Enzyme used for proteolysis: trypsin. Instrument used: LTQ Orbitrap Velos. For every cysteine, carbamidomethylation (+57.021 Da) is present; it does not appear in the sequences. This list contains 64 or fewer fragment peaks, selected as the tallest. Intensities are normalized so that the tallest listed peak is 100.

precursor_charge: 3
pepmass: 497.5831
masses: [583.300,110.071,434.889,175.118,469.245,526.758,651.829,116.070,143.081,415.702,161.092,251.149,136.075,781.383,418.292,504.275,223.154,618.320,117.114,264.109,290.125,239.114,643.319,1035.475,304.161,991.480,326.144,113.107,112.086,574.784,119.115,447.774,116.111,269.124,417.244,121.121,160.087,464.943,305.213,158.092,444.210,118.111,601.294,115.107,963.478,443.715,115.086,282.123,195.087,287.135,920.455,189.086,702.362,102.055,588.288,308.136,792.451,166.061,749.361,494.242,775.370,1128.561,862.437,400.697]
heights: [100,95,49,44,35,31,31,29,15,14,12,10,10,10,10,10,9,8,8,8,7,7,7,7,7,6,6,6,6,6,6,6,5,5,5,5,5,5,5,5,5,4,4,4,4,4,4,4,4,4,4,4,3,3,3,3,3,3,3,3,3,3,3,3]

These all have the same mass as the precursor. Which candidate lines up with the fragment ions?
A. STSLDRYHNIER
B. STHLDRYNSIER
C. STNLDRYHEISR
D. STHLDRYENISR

Candidate B, STHLDRYNSIER. Compare the matched b and y ions: 6 for A, 13 for B, 6 for C and 10 for D.

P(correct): 99%
Marked peaks: 175.118 is y1, 304.161 is y2, 417.244 is y3, 504.275 is y4, 618.320 is y5, 781.383 is y6, 469.245 is y7++, 526.758 is y8++, 583.300 is y9++, 651.829 is y10++, 434.889 is y10+++, 702.362 is y11++, 189.086 is b2, 326.144 is b3, 158.092 is y1-NH3, 287.135 is y2-NH3, 601.294 is y5-NH3, 920.455 is y7-NH3, 1035.475 is y8-NH3, 574.784 is y9-NH3++, 643.319 is y10-NH3++, 308.136 is b3-H2O, 161.092 is a2, 223.154 is int. HL-CO, 239.114 is int. TH, 251.149 is int. HL, 444.210 is int. NSIE, 102.055 is E immonium, 110.071 is H immonium, 112.086 is R-NH3 immonium, 136.075 is Y immonium